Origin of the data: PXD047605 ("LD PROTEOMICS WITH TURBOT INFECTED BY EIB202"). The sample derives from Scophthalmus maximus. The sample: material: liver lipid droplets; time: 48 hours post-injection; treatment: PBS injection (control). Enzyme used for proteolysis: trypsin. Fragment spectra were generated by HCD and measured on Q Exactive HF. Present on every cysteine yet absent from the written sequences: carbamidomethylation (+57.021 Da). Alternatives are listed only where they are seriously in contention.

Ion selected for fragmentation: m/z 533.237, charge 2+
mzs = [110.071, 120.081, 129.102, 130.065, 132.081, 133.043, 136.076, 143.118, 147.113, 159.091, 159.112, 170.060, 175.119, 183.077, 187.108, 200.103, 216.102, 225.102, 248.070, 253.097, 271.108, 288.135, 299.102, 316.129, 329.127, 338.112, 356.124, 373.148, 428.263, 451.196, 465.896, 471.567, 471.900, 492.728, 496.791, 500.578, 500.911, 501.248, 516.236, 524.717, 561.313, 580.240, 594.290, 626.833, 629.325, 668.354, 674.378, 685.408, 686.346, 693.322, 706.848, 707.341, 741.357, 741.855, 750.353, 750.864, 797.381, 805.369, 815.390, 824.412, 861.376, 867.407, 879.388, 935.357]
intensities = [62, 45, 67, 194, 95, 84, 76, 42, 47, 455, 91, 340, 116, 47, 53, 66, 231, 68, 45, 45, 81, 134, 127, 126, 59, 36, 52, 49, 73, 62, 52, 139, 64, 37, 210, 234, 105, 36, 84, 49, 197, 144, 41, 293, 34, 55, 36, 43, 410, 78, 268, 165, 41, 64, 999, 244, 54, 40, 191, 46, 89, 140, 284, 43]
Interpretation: WEGIEM[+15.9949]ER
Probability: 99%
Modified residues: oxidation on M6
Calculated mass: 1064.4597 Da
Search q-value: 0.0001
Stretches of unproven order: M6-E7
What each peak is:
159.091	immonium W
175.119	y1
288.135	a2
316.129	b2
373.148	b3
451.196	y3
580.240	y4
629.325	y5-CH4SO
686.346	y6-CH4SO
693.322	y5
815.390	y7-CH4SO
861.376	y7-H2O
879.388	y7